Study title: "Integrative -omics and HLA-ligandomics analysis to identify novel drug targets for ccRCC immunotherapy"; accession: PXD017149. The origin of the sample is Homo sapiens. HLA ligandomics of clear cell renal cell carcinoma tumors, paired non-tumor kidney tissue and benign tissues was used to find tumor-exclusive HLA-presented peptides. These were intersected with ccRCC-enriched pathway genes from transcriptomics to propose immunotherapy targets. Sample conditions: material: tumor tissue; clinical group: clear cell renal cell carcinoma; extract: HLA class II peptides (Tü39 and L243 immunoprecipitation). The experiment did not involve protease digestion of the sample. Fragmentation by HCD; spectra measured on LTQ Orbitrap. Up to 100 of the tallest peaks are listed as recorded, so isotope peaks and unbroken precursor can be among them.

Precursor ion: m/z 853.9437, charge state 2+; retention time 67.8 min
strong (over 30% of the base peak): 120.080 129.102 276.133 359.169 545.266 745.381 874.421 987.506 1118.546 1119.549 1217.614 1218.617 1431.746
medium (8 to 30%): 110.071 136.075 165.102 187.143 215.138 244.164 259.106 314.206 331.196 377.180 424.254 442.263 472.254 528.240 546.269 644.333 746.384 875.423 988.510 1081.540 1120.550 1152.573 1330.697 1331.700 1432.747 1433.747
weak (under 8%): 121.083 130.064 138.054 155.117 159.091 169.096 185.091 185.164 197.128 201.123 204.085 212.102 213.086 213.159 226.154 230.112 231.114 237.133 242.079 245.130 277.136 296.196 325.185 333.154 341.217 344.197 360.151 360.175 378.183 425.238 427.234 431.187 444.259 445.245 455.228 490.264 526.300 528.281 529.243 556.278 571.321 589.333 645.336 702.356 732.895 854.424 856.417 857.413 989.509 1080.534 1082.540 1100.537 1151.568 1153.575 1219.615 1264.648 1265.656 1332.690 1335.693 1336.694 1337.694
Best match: FQTLVMLETVPRSGE, very strong, 99%
Precursor error: +1.1 ppm
Intensity explained: 77%
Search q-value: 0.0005
Neutral mass: 1705.873 Da
Residues whose order the peaks leave open: F1-Q2, P11-E15
Peak annotations:
545.266	y5
644.333	y6
745.381	y7
874.421	y8
987.506	y9
1118.546	y10
1217.614	y11
1330.697	y12
1431.746	y13
276.133	b2
377.180	b3
490.264	b4
589.333	b5
431.187	y4-17
528.240	y5-17
856.417	y8-18
1100.537	y10-18
259.106	b2-17
359.169	b3-18
360.151	b3-17
472.254	b4-18
571.321	b5-18
702.356	b6-18
185.164	LV-28 internal
187.143	TL-28 internal
197.128	VP internal
201.123	TV internal
212.102	QT-18 internal
213.159	LV internal
215.138	TL internal
230.112	QT internal
231.114	VM internal
245.130	ML internal
296.196	TLV-18 internal
314.206	TLV internal
344.197	LVM internal
442.263	QTLV internal
445.245	TLVM internal
120.080	imm F
121.083	imm F+i
277.136	b2+i
360.175	b3-18+i
378.183	b3+i
529.243	y5-17+i
546.269	y5+i
645.336	y6+i
746.384	y7+i
857.413	y8-18+i
875.423	y8+i
988.510	y9+i
989.509	y9+2i
1119.549	y10+i
1120.550	y10+2i
1218.617	y11+i
1219.615	y11+2i
1331.700	y12+i
1432.747	y13+i
1433.747	y13+2i